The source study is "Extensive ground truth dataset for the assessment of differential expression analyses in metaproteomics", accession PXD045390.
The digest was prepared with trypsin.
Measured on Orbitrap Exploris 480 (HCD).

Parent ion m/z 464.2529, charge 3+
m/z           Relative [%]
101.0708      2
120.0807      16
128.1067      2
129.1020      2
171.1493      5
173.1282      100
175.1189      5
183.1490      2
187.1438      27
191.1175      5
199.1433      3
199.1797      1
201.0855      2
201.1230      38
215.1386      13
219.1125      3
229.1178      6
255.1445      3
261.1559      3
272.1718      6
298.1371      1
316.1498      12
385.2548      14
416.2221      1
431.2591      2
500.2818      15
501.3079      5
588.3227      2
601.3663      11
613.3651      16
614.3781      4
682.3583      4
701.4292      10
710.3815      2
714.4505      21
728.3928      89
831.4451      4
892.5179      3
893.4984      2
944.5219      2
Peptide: FAEVLGSVHYLR [good]
Mods: none; Molecular formula: C65H99N17O17; Monoisotopic mass: 1389.7405 Da; Precursor error: -2.6 ppm; Matched intensity: 8%; Measured neutral mass: 1389.737 Da
Peak labels:
mz,ion
120.0807,imm(F)
175.1189,y1
191.1175,a2
219.1125,b2
416.2221,y7++
588.3227,y4
831.4451,y7
944.5219,y8
Probably co-isolated: SIDLDLPR [z=2] - b2 201.1230, y2 272.1718, b3 316.1498, y3 385.2548, y4 500.2818, y5 613.3651, y6 728.3928